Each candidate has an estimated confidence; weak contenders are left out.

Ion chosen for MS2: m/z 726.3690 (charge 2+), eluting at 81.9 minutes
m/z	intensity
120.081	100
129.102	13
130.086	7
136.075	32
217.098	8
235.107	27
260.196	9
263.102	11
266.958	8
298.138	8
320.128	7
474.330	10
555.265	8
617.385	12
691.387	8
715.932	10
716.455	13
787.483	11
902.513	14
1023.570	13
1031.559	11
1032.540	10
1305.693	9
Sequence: FDGTEDAVE[Methyl]TIIK (90%)
PTMs: methylation on E9
Elemental formula: C64H102N14O24
Theoretical neutral mass: 1450.7191 Da
Mass error: +3.0 ppm
Intensity explained: 68%
Organism: Streptococcus mutans
Order taken from the database: F1-D2, T10-I11, I12-K13
Annotated peaks:
120.081	100	imm. F
129.102	13	y1-H2O
130.086	7	y1-NH3
136.075	32	unknown
217.098	8	unknown
235.107	27	a2
260.196	9	y2
263.102	11	b2
266.958	8	unknown
298.138	8	unknown
320.128	7	b3
474.330	10	y4
555.265	8	unknown
617.385	12	y5
691.387	8	unknown
715.932	10	unknown
716.455	13	y6
787.483	11	y7
902.513	14	y8
1023.570	13	unknown
1031.559	11	y9
1032.540	10	unknown
1305.693	9	unknown

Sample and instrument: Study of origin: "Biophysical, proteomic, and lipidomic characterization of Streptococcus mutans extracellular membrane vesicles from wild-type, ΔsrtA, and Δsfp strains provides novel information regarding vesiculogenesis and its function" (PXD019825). Sample organism: Streptococcus mutans serotype C. Conditions of this sample: material: cytoplasmic membrane; medium: Terleckyj defined medium; genotype: sfp deletion. Digestion was done with trypsin. Acquired on Q Exactive HF.